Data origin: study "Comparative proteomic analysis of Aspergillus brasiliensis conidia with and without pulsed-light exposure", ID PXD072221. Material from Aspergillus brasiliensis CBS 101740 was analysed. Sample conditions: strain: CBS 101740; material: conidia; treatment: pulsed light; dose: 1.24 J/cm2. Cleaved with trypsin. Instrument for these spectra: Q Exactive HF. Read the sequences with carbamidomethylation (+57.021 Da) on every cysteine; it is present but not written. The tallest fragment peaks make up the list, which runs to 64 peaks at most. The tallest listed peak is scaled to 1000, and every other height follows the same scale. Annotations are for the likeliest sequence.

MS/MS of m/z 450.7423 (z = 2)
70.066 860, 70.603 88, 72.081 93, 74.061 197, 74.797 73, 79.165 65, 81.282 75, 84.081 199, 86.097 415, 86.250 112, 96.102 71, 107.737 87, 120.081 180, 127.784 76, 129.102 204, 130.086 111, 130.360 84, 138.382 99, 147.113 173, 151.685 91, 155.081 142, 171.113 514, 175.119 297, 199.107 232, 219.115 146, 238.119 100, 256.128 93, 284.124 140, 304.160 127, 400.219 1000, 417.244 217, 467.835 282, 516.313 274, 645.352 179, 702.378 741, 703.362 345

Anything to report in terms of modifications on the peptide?
Modifications to report: none.

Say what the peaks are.
- 175.119: y1 +R
- 304.160: y2 +E
- 417.244: y3 +L
- 516.313: y4 +V
- 645.352: y5 +E
- 702.378: y6 +G
- 400.219: y7 2+ +P
- 199.107: b2 +TP
- 256.128: b3 +G
- 238.119: b3-H2O
- 74.061: a1
- 171.113: a2
- 155.081: int. PG
- 284.124: int. PGE
- 70.066: imm. P
- 72.081: imm. V
- 86.097: imm. L/I

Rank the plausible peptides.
{"TPGEVLER": "very high, 99%"}

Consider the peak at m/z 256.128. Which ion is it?
m/z 256.128 corresponds to b3, i.e. the first 3 residues (TPG), charge 1+.

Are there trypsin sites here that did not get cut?
None present.

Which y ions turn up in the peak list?
y1, y2, y3, y4, y5, y6 and y7.

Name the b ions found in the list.
b2 and b3.